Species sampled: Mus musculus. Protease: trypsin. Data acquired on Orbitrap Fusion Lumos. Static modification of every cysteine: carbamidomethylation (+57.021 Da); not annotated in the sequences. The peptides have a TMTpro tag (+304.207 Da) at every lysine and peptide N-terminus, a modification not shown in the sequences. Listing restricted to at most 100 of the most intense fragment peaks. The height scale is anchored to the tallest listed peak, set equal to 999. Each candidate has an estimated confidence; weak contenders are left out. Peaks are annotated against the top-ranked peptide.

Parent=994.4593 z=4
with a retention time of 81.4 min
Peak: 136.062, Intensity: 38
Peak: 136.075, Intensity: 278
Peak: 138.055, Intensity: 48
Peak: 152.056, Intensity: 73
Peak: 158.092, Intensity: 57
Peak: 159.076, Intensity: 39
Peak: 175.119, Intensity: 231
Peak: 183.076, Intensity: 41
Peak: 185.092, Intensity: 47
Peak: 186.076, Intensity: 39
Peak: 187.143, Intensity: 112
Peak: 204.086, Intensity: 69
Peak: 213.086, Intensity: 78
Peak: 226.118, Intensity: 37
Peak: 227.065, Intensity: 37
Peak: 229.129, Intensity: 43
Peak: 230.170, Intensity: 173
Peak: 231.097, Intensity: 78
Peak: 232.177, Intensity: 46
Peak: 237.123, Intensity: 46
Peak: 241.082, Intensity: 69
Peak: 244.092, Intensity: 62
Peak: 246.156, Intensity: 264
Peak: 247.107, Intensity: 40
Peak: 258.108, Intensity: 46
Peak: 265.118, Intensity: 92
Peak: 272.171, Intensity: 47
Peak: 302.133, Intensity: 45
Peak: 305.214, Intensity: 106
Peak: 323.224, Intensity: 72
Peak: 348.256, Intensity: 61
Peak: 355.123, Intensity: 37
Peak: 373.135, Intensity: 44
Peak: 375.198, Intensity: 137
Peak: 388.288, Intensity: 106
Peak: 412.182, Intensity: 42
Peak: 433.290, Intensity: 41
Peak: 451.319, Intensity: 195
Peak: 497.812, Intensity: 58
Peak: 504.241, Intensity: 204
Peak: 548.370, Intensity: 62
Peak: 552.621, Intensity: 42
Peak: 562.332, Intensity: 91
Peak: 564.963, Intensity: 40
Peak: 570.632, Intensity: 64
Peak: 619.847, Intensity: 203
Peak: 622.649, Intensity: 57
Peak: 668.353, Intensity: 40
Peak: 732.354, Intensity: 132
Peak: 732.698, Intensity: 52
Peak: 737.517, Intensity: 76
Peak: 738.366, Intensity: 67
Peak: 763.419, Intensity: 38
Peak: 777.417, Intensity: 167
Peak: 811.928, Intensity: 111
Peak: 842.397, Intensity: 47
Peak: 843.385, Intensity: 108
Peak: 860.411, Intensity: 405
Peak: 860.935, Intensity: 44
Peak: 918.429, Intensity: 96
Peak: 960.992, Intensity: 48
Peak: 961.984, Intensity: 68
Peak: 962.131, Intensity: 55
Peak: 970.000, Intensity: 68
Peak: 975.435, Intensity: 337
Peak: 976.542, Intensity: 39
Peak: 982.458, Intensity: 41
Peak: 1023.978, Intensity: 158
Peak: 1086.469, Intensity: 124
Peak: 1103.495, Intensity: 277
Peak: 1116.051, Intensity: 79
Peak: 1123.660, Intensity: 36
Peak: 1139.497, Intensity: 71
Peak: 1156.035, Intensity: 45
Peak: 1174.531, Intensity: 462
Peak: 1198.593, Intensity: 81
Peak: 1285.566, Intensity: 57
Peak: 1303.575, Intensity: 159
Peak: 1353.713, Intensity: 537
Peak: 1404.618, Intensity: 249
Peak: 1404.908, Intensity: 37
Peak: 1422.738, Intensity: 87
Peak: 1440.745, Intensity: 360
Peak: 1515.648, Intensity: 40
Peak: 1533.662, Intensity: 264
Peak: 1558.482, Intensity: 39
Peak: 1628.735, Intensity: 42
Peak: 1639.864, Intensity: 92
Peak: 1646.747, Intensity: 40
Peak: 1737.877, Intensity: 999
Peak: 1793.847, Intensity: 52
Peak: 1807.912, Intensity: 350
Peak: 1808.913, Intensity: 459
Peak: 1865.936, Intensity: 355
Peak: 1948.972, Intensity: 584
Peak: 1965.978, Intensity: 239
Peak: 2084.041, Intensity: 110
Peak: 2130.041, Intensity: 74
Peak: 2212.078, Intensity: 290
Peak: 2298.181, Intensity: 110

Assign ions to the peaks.
136.075 (Y immonium), 158.092 (y1-NH3), 159.076 (internal-GT), 175.119 (y1), 213.086 (internal-ET-H2O), 229.129 (y2-NH3), 231.097 (internal-ET), 237.123 (internal-TY-CO), 244.092 (internal-QD), 246.156 (y2), 247.107 (internal-TY-H2O), 258.108 (internal-QE), 265.118 (internal-TY), 302.133 (internal-TEA), 305.214 (cleaved tag), 355.123 (internal-DQE-H2O), 373.135 (internal-DQE), 375.198 (y3), 433.290 (b2 2+), 497.812 (b3 2+), 504.241 (y4), 562.332 (b4 2+), 619.847 (b5 2+), 668.353 (b6-H2O 2+), 732.354 (y6), 737.517 (b1), 777.417 (b8 2+), 811.928 (b9-H3PO4 2+), 842.397 (y7-H2O), 843.385 (y7-NH3), 860.411 (y7), 918.429 (b10 2+), 975.435 (y8), 982.458 (b12 2+), 1023.978 (b13-H2O 2+), 1086.469 (y9-NH3), 1103.495 (y9), 1116.051 (b15-H3PO4 2+), 1123.660 (b4), 1156.035 (b15-H2O 2+), 1174.531 (y10), 1285.566 (y11-H2O), 1303.575 (y11), 1353.713 (b6), 1404.618 (y12), 1422.738 (b7-H2O), 1440.745 (b7), 1515.648 (y13-H2O), 1533.662 (y13), 1628.735 (y14-H2O), 1646.747 (y14), 1737.877 (b10-H3PO4), 1808.913 (b11-H3PO4), 1865.936 (b12-H3PO4), 2130.041 (b14-H3PO4)

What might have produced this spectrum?
KQEEDDSLS(ph)DAGTYTIETEAQDQEVEEAR
ID confidence: very strong

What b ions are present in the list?
b1, b2, b3, b4, b5, b6, b7, b8, b10 and b12.

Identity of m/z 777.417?
The signal at m/z 777.417 is annotated b8 2+: the first 8 residues (KQEEDDSL), charge 2+.

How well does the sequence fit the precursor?
By calculation the m/z is 994.4594, which means an error of -0.1 ppm.